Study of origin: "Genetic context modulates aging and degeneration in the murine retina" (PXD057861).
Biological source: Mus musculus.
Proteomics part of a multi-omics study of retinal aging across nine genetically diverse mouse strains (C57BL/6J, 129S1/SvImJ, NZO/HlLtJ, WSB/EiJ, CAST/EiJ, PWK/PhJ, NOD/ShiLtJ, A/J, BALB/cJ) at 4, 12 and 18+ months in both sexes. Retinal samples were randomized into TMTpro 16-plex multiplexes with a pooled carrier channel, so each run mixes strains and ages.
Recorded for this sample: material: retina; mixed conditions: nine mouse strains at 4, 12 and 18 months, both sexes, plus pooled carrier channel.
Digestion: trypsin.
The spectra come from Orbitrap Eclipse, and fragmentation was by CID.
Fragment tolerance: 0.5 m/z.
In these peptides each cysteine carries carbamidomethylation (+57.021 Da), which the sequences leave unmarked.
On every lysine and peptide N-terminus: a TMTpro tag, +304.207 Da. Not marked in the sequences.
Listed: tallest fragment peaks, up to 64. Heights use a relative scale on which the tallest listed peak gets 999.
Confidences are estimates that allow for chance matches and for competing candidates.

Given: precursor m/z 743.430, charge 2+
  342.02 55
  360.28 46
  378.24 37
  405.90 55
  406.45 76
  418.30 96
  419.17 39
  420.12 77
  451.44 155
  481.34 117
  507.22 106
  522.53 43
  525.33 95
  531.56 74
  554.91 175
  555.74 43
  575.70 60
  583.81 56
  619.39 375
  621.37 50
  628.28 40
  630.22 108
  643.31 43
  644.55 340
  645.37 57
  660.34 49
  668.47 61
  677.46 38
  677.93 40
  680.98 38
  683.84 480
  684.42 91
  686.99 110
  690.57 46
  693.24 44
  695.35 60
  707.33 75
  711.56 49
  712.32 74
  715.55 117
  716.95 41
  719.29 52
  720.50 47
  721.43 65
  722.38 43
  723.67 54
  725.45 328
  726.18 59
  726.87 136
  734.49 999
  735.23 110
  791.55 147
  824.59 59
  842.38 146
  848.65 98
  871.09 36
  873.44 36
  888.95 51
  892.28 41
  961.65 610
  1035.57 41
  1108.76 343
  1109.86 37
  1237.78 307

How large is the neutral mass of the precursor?
1484.845 Da, calculated as (m/z − 1.00728) × 2.

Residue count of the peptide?
10 residues in total.

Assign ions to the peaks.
[(378.24, "y3"), (525.33, "y4"), (695.35, "y6"), (842.38, "y7"), (418.30, "b1"), (644.55, "b3"), (791.55, "b4"), (848.65, "b5"), (961.65, "b6"), (1108.76, "b7"), (1237.78, "b8"), (507.22, "y4-H2O"), (734.49, "parent-H2O²⁺"), (735.23, "parent-NH3²⁺"), (645.37, "b3 13C"), (1109.86, "b7 13C")]

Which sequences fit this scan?
ILIFGLFEET
Conf.: confident, 99%

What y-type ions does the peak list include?
y3, y4, y6 and y7.

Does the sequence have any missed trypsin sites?
None were missed.

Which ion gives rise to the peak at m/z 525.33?
Identity of m/z 525.33: y4 - the last 4 residues (FEET), charge 1+.